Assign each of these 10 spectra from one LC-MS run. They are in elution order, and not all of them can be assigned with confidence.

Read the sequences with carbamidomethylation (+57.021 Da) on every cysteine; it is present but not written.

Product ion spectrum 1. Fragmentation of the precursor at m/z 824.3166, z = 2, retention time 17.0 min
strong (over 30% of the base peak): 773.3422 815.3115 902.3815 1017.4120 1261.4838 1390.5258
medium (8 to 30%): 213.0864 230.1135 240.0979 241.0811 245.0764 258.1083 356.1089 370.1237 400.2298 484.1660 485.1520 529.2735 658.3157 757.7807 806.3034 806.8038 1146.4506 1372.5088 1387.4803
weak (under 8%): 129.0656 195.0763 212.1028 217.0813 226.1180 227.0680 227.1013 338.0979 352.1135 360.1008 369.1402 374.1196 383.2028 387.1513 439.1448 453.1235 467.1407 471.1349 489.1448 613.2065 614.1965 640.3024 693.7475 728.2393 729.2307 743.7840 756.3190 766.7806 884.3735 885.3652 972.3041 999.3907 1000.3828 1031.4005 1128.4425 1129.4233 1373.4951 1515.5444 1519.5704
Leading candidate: QEEDEDEDEERQP
How sure: very high, 99%
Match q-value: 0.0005
Organism: Pisum sativum
Observed mass: 1646.619 Da
Annotation: y3 at 400.2298, y4 at 529.2735, y5 at 658.3157, y6 at 773.3422, y7 at 902.3815, y8 at 1017.4120, y9 at 1146.4506, y10 at 1261.4838, y11 at 1390.5258, y12 at 1519.5704, b2 at 258.1083, b3 at 387.1513, b12^2 at 766.7806, y2-H2O at 226.1180, y2-NH3 at 227.1013, y3-NH3 at 383.2028, y5-H2O at 640.3024, y6-NH3 at 756.3190, y7-H2O at 884.3735, y7-NH3 at 885.3652, y8-NH3 at 1000.3828, y9-H2O at 1128.4425, y9-NH3 at 1129.4233, y11-H2O at 1372.5088, y11-NH3 at 1373.4951, b2-H2O at 240.0979, b2-NH3 at 241.0811, b3-H2O at 369.1402, b3-NH3 at 370.1237, b4-H2O at 484.1660, b4-NH3 at 485.1520, b5-H2O at 613.2065, b5-NH3 at 614.1965, b6-H2O at 728.2393, b8-H2O at 972.3041, b11-NH3 at 1387.4803, b11-H2O^2 at 693.7475, b12-NH3 at 1515.5444, b12-H2O^2 at 757.7807, a2 at 230.1135, p-H2O^2 at 815.3115, internal-ED-CO at 217.0813, internal-ED-H2O at 227.0680, internal-ED at 245.0764, internal-EED-H2O at 356.1089, internal-DED at 360.1008, internal-EED at 374.1196, internal-EDED at 489.1448

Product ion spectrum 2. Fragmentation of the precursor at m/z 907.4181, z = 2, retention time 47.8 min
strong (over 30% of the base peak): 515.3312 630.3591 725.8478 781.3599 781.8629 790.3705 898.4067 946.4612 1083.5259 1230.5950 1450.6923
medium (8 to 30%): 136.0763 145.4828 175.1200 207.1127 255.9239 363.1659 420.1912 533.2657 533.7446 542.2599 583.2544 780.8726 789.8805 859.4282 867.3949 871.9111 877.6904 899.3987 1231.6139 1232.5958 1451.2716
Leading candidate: AYQGYFHSNDDLLNR picked at isotope +1
How sure: very high, 99%
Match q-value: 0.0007
Organism: Aspergillus oryzae
Observed mass: 1812.822 Da (M+1 peak)
Annotation: y1 at 175.1200, y4 at 515.3312, y5 at 630.3591, y7 at 859.4282, y8 at 946.4612, y9 at 1083.5259, y9^2 at 542.2599, y10 at 1230.5950, y12 at 1450.6923, y12^2 at 725.8478, y13^2 at 789.8805, b3 at 363.1659, b4 at 420.1912, b5 at 583.2544, b7 at 867.3949, y9-H2O^2 at 533.2657, y9-NH3^2 at 533.7446, y13-H2O^2 at 780.8726, y13-NH3^2 at 781.3599, a2 at 207.1127, p-NH3^2 at 898.4067, imm. Y at 136.0763, y13-NH3^2 isotope at 781.8629

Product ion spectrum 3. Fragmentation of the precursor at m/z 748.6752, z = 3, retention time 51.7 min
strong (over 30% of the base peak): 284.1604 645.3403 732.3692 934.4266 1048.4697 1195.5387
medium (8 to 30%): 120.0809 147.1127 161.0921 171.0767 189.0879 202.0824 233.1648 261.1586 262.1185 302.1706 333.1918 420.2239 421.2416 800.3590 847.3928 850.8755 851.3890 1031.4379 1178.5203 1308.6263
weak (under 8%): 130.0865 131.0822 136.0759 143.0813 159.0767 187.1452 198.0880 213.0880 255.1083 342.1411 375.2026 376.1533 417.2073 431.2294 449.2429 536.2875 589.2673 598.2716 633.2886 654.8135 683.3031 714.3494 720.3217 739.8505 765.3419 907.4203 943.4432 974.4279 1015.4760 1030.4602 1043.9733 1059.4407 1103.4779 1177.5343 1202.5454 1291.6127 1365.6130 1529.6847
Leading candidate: ASGGSALTAYYVEHDADFQNK
How sure: very high, 99%
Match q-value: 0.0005
Organism: Aspergillus oryzae
Observed mass: 2243.004 Da
Annotation: y1 at 147.1127, y2 at 261.1586, y2^2 at 131.0822, y4 at 536.2875, y8 at 974.4279, y9 at 1103.4779, y10 at 1202.5454, y11 at 1365.6130, y11^2 at 683.3031, y13^2 at 800.3590, y14^2 at 850.8755, y15^2 at 907.4203, b2 at 159.0767, y1-NH3 at 130.0865, y5-H2O at 633.2886, y16-NH3^2 at 934.4266, b3-H2O at 198.0880, b4-H2O at 255.1083, b5-H2O at 342.1411, internal-SGG at 202.0824, internal-LTAY at 449.2429, imm. F at 120.0809, imm. Y at 136.0759

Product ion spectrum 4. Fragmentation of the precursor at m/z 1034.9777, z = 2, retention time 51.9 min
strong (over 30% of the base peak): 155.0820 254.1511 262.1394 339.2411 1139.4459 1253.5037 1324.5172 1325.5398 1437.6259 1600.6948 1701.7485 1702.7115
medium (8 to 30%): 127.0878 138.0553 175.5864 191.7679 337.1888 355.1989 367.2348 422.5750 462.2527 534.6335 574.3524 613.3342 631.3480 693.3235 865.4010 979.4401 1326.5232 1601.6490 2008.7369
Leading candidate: GPVITYLANCNGDCATVDK picked at isotope +1
How sure: very high, 99%
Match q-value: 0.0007
Organism: Aspergillus oryzae
Observed mass: 2067.941 Da (M+1 peak)
Annotation: y2 at 262.1394, y4 at 462.2527, y6 at 693.3235, y10 at 1139.4459, y11 at 1253.5037, y12 at 1324.5172, y13 at 1437.6259, y14 at 1600.6948, y15 at 1701.7485, b2 at 155.0820, b3 at 254.1511, b4 at 367.2348, b6 at 631.3480, b6-H2O at 613.3342, a2 at 127.0878, a4 at 339.2411

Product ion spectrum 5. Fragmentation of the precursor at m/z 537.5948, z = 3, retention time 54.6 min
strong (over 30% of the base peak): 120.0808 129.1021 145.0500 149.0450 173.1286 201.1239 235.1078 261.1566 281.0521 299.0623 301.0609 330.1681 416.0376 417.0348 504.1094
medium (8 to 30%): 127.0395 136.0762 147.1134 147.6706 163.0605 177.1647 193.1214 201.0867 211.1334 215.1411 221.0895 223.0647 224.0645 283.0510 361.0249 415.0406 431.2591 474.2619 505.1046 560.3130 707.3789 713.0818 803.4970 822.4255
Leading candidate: SIELTDEDFEAVNK picked at isotope +1
How sure: very high, 99%
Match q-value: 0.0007
Organism: Aspergillus oryzae
Observed mass: 1609.763 Da (M+1 peak)
Annotation: y1 at 147.1134, y2 at 261.1566, y4 at 431.2591, y5 at 560.3130, y6 at 707.3789, b2 at 201.1239, b3 at 330.1681, y1-H2O at 129.1021, a2 at 173.1286, imm. F at 120.0808

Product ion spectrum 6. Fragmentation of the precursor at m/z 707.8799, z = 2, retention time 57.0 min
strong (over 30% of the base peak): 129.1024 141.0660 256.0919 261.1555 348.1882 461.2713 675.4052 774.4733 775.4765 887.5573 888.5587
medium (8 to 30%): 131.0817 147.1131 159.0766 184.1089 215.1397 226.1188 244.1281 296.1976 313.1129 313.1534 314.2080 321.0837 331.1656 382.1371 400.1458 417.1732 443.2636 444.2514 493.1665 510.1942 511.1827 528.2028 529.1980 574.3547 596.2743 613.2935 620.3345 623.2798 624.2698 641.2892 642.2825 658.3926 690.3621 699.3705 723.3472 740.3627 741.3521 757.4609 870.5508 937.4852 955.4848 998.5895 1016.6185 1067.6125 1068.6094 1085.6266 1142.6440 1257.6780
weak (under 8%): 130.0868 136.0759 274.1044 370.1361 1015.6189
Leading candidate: no reliable match
Observed mass: 1413.745 Da

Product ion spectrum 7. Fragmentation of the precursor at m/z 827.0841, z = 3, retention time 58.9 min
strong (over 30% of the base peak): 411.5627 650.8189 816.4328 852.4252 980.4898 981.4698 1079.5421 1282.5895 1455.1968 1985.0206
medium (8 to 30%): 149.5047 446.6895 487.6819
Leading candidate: SYQRPALPANDSVVQSLYDQAR picked at isotope +1
How sure: low, 60%
Observed mass: 2478.230 Da (M+1 peak)
Annotation: y7 at 852.4252, y8 at 980.4898, y9 at 1079.5421, b7 at 816.4328, b12^2 at 650.8189

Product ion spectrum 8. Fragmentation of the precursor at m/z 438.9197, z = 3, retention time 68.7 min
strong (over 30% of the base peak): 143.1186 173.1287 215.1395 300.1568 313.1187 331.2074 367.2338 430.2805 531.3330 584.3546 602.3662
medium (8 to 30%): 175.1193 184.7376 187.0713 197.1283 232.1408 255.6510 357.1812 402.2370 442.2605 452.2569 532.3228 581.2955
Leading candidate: EIGIGEIATVVGR picked at isotope +1
How sure: very high, 99%
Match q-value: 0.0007
Organism: Aspergillus oryzae
Observed mass: 1313.737 Da (M+1 peak)
Annotation: y1 at 175.1193, y2 at 232.1408, y3 at 331.2074, y4 at 430.2805, y5 at 531.3330, y6 at 602.3662, b3 at 300.1568, y6-H2O at 584.3546, y9-H2O^2 at 442.2605, b5-H2O at 452.2569, b6-H2O at 581.2955, a2 at 215.1395, internal-GE at 187.0713, internal-GIGE at 357.1812

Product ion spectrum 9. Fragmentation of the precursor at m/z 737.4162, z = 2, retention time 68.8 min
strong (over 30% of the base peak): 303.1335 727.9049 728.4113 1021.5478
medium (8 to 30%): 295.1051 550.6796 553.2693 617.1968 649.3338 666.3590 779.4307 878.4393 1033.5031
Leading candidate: QPLLNQLLYNTR picked at isotope +1
How sure: high, 90%
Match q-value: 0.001
Organism: Aspergillus oryzae
Observed mass: 1472.818 Da (M+1 peak)
Annotation: y4 at 553.2693, y5 at 666.3590, y6 at 779.4307, y8 at 1021.5478, y5-NH3 at 649.3338, p-H2O^2 at 727.9049, p-NH3^2 at 728.4113

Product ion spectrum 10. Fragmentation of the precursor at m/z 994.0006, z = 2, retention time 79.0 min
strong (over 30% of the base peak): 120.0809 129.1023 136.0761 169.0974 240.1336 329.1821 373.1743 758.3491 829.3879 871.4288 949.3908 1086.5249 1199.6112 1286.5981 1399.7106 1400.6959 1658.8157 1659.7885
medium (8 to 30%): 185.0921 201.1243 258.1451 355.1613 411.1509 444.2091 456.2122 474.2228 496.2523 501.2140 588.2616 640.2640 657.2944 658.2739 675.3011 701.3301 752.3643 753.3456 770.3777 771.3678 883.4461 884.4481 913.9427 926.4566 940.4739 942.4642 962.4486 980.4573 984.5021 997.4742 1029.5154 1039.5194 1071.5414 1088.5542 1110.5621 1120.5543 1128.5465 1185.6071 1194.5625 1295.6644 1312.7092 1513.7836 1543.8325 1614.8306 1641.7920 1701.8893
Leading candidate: SGLDTNSLLGSIHTFDPAAA
How sure: high, 90%
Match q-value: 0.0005
Organism: Aspergillus oryzae
Observed mass: 1985.987 Da
Annotation: y4 at 329.1821, y5 at 444.2091, y8 at 829.3879, y9 at 942.4642, y10 at 1029.5154, y11 at 1086.5249, y12 at 1199.6112, y13 at 1312.7092, y14 at 1399.7106, y15 at 1513.7836, y16 at 1614.8306, b3 at 258.1451, b4 at 373.1743, b5 at 474.2228, b6 at 588.2616, b7 at 675.3011, b13 at 1295.6644, b16 at 1658.8157, b18^2 at 913.9427, b3-H2O at 240.1336, b4-H2O at 355.1613, b5-H2O at 456.2122, b7-H2O at 657.2944, b7-NH3 at 658.2739, b8-H2O at 770.3777, b9-H2O at 883.4461, b9-NH3 at 884.4481, b10-H2O at 940.4739, b16-NH3 at 1641.7920, internal-PA at 169.0974, internal-SL at 201.1243, internal-HTFD at 501.2140, imm. F at 120.0809

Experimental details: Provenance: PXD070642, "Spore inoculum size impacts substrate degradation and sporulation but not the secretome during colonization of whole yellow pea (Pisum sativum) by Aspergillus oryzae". The study's record names Lathyrus oleraceus and Aspergillus oryzae RIB40. The proteins had been digested by trypsin. The instrument in this experiment was Orbitrap Exploris 480.